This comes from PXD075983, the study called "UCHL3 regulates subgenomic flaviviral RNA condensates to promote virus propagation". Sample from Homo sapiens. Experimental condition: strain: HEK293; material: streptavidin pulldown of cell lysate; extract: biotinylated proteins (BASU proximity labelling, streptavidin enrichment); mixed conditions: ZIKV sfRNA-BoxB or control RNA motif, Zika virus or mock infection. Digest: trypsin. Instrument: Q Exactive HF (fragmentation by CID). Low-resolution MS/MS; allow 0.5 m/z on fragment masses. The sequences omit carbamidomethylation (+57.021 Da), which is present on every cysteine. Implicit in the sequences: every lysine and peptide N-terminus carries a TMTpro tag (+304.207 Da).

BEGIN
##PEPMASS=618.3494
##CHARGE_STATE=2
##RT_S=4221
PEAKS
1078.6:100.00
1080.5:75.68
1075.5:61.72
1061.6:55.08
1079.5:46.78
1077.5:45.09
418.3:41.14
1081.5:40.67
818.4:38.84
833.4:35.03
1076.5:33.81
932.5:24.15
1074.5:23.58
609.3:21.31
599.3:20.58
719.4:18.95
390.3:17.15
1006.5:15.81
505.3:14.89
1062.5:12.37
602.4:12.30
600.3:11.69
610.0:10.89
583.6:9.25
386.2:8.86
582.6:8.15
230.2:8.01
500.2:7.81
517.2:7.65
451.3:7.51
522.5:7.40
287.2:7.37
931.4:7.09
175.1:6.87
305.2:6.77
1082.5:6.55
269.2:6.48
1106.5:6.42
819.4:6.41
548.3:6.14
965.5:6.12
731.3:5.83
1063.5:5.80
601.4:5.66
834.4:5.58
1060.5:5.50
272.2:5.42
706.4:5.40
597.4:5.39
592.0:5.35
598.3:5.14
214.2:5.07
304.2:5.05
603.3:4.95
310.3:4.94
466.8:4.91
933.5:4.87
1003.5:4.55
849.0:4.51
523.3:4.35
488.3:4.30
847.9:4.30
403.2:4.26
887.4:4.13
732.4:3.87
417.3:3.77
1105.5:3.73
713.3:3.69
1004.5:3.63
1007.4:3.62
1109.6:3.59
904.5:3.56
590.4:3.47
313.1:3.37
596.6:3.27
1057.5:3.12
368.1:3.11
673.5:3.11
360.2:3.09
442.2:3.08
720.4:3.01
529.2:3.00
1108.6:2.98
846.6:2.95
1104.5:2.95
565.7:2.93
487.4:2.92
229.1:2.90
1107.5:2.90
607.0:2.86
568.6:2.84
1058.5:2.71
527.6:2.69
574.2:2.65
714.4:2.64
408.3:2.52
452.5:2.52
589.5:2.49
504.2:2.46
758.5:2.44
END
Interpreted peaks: 175.1 is y1 +R, 304.2 is y2 +E, 403.2 is y3 +V, 517.2 is y4 +N, 731.3 is y6 +DV, 818.4 is y7 +S, 418.3 is b1 +L, 505.3 is b2 +S, 719.4 is b4 +DV, 833.4 is b5 +N, 932.5 is b6 +V, 1061.6 is b7 +E, 386.2 is y3-NH3, 500.2 is y4-NH3, 599.3 is y5-NH3, 713.3 is y6-H2O, 602.4 is b3-H2O, 390.3 is a1, 904.5 is a6, 609.3 is precursor-H2O 2+, 603.3 is b3-H2O 13C, 720.4 is b4 13C, 819.4 is y7 13C, 834.4 is b5 13C, 933.5 is b6 13C, 1062.5 is b7 13C
Proposed peptides:
1. LSDVNVER (confidence 99%)
Calculated monoisotopic mass: 1234.6842 Da
Bond coverage: 6 of 7
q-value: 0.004
Source protein: Probable helicase with zinc finger domain (HELZ, P42694)
Position in protein: 972-979
Order not shown by the fragments: D3-V4